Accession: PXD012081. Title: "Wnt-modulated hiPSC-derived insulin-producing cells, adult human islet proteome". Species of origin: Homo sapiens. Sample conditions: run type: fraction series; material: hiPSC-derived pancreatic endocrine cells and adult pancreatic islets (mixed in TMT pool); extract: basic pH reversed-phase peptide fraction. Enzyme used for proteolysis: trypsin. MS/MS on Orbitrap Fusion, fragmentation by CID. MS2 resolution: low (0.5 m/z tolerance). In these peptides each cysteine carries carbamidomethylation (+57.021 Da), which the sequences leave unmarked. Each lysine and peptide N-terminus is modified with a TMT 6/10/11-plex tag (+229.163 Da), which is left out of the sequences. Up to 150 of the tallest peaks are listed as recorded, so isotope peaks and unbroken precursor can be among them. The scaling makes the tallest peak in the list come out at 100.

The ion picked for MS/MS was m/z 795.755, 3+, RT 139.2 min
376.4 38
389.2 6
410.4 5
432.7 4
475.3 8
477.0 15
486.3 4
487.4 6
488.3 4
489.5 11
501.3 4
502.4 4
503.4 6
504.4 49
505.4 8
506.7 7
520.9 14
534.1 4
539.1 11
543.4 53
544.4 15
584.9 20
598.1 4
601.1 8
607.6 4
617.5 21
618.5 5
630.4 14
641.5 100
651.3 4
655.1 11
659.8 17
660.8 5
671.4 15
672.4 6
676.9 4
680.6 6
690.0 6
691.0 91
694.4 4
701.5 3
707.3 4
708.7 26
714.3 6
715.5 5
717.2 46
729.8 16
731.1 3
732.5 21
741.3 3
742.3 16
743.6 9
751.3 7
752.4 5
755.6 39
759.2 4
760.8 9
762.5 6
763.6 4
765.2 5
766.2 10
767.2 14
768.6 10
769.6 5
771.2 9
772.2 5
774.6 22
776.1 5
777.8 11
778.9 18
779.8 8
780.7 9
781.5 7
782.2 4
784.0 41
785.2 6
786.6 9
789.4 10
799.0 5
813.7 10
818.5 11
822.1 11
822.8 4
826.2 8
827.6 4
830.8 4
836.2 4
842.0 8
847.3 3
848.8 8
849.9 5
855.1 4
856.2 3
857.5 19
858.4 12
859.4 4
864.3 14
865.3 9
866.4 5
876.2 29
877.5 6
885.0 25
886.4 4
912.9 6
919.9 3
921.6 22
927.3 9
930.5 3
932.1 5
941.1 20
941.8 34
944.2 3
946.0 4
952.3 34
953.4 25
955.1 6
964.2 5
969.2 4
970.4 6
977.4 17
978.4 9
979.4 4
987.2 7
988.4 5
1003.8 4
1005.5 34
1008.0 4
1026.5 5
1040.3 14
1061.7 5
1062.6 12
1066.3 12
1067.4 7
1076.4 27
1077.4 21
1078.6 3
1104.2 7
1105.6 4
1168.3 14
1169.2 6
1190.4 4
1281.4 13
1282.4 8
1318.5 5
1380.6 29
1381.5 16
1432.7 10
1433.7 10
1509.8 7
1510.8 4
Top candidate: IYTCCIQLVESGDLQK (prob. 0.99)
Mods: only the fixed ones
Elemental formula: C98[13C]8H175N23[15N]2O32S2
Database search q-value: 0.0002
Source protein: Fanconi anemia group I protein (FANCI, Q9NVI1)
Taxon: Homo sapiens
Matched peaks: 376.4 -> y1, 504.4 -> y2, 617.5 -> y3, 732.5 -> y4, 789.4 -> y5, 1005.5 -> y7, 927.3 -> b5, 641.5 -> b8²⁺, 1380.6 -> b9, 691.0 -> b9²⁺, 1509.8 -> b10, 755.6 -> b10²⁺, 885.0 -> b13²⁺, 941.8 -> b14²⁺, 818.5 -> b12-H2O²⁺, 505.4 -> y2 isotope, 618.5 -> y3 isotope, 1381.5 -> b9 isotope, 1510.8 -> b10 isotope